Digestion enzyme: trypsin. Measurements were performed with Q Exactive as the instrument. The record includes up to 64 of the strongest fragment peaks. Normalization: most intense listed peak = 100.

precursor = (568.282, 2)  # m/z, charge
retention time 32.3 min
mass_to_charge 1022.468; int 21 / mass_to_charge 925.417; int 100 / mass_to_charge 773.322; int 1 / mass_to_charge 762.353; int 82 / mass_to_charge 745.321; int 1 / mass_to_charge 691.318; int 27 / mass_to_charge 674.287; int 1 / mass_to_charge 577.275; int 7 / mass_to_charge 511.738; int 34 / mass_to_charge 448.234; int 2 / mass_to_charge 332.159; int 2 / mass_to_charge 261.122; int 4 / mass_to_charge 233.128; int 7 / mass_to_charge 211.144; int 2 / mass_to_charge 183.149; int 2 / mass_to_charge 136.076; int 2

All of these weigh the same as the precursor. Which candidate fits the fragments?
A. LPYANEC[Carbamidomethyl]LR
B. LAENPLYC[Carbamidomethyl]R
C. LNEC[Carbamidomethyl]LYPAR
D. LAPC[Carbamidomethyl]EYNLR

A fits best.

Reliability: 99%
Annotation:
448.234,y3 +C[Carbamidomethyl]LR
577.275,y4 +E
691.318,y5 +N
762.353,y6 +A
925.417,y7 +Y
1022.468,y8 +P
511.738,y8++
211.144,b2 +LP
674.287,y5-NH3
745.321,y6-NH3
183.149,a2
233.128,PY-CO internal
261.122,PY internal
332.159,PYA internal
136.076,imm(Y)